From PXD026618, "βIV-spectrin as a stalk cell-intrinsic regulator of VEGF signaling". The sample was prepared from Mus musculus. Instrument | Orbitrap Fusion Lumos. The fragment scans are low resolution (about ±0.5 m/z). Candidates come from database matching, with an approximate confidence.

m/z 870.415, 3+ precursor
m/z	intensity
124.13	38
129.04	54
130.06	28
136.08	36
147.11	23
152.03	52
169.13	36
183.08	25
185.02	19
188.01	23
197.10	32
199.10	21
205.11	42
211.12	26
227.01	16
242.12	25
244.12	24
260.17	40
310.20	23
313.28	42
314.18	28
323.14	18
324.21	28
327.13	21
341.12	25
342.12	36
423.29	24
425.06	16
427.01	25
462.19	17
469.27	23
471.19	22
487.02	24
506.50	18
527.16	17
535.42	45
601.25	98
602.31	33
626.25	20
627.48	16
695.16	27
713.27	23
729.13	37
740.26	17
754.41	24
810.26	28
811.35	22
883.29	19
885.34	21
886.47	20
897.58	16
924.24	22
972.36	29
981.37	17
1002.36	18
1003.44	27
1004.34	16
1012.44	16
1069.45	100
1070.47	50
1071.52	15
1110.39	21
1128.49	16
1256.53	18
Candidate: VPLLFS[+79.9663]DEEDSEVPSGVKPEDLK
Probability: 0.70
Alternatives: VPLLFSDEEDS[+79.9663]EVPSGVKPEDLK (0.30)
The fragments leave the site open.
Protein's organism: Mus musculus
Annotation (top candidate):
129.04	y1-H2O
147.11	y1
169.13	a2
188.01	y3++
197.10	b2
242.12	y2-H2O
260.17	y2
310.20	b3
423.29	b4
487.02	y9++ or y4-NH3
535.42	y10++
601.25	y5
602.31	y5 13C
729.13	y6
754.41	b7-H3PO4
810.26	b14-H2O++ or y7-H2O
883.29	b8-H3PO4
885.34	y8
972.36	y9
981.37	b8
1012.44	b9-H3PO4
1069.45	y10
1070.47	y10 13C
1110.39	b9